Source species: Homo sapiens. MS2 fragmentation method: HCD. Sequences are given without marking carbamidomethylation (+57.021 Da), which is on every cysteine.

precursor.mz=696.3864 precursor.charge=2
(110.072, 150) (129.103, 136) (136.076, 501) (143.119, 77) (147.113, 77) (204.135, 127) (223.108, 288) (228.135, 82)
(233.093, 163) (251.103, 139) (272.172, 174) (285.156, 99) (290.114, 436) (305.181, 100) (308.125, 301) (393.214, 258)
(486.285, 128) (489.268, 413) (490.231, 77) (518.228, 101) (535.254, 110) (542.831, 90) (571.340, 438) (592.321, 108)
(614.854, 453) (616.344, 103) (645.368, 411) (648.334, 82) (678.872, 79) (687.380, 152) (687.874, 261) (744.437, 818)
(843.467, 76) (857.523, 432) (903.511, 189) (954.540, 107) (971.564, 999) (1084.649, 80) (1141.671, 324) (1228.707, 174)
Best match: YSGLNIVRPSTGK - firm, 99%
Elemental formula: C61H102N18O19
Monoisotopic mass: 1390.7569 Da
Neutral mass: 1390.758 Da
Order taken from the database: P9-S10
Identified fragments: 129.10 (y1-H2O) | 136.08 (Imm-Y) | 147.11 (y1) | 204.14 (y2) | 223.11 (a2) | 228.14 (internal LN) | 233.09 (b2-H2O) | 251.10 (b2) | 285.16 (internal GLN) | 290.11 (b3-H2O) | 305.18 (y3) | 308.13 (b3) | 486.29 (y9 2+) | 489.27 (y5) | 518.23 (b5-NH3) | 535.25 (b5) | 542.83 (y10 2+) | 571.34 (y11 2+) | 614.85 (y12 2+) | 645.37 (y6) | 648.33 (b6) | 687.38 (prec-H2O 2+) | 687.87 (prec-NH3 2+) | 744.44 (y7) | 857.52 (y8) | 903.51 (b8) | 954.54 (y9-NH3) | 971.56 (y9) | 1084.65 (y10) | 1141.67 (y11) | 1228.71 (y12)